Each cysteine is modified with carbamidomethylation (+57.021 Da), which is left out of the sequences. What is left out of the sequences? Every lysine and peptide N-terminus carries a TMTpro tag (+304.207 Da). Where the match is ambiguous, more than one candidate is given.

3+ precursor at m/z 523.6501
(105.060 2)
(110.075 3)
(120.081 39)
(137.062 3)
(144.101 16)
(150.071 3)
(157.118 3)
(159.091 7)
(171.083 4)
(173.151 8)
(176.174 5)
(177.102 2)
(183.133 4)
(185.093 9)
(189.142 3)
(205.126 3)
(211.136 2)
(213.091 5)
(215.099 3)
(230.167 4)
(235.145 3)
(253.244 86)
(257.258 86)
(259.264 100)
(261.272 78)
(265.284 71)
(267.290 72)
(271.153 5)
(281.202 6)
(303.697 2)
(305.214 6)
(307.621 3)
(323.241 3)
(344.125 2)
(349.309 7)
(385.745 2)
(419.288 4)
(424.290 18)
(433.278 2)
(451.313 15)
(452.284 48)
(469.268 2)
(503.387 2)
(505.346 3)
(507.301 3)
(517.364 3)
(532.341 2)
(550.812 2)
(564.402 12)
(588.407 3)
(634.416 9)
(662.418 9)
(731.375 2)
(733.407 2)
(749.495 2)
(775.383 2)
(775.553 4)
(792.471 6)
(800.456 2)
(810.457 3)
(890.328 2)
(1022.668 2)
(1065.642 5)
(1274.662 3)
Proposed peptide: FPLPDMLK (0.95)
Modifications: only the fixed ones
Formula: C62[13C]14H123N11[15N]4O17S
Calculated monoisotopic mass: 1567.9293 Da
Precursor error: -0.5 ppm
Backbone bonds with an ion: 5 of 7
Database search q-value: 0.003
Neutral mass: 1567.928 Da
Identified fragments:
(105.060 2) <?>
(110.075 3) <?>
(120.081 39) <immonium F>
(137.062 3) <?>
(144.101 16) <?>
(150.071 3) <?>
(157.118 3) <?>
(159.091 7) <?>
(171.083 4) <?>
(173.151 8) <?>
(176.174 5) <?>
(177.102 2) <?>
(183.133 4) <?>
(185.093 9) <?>
(189.142 3) <?>
(205.126 3) <?>
(211.136 2) <?>
(213.091 5) <?>
(215.099 3) <?>
(230.167 4) <?>
(235.145 3) <?>
(253.244 86) <?>
(257.258 86) <?>
(259.264 100) <?>
(261.272 78) <?>
(265.284 71) <?>
(267.290 72) <?>
(271.153 5) <?>
(281.202 6) <?>
(303.697 2) <?>
(305.214 6) <tag ion>
(307.621 3) <?>
(323.241 3) <?>
(344.125 2) <?>
(349.309 7) <?>
(385.745 2) <?>
(419.288 4) <?>
(424.290 18) <a1>
(433.278 2) <?>
(451.313 15) <y1>
(452.284 48) <b1>
(469.268 2) <?>
(503.387 2) <?>
(505.346 3) <?>
(507.301 3) <?>
(517.364 3) <?>
(532.341 2) <?>
(550.812 2) <y7-NH3²⁺>
(564.402 12) <y2>
(588.407 3) <?>
(634.416 9) <a3>
(662.418 9) <b3>
(731.375 2) <?>
(733.407 2) <?>
(749.495 2) <?>
(775.383 2) <?>
(775.553 4) <?>
(792.471 6) <y4-H2O>
(800.456 2) <?>
(810.457 3) <y4>
(890.328 2) <?>
(1022.668 2) <?>
(1065.642 5) <?>
(1274.662 3) <?>

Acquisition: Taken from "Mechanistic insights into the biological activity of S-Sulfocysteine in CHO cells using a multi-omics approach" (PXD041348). Sampled organism(s): Cricetulus griseus. The sample: run type: fraction series; strain: CHO-K1 GS; material: cells; extract: tryptic peptides, high pH reversed-phase fraction; fraction: fraction 4. Digest: trypsin. Run on timsTOF Pro.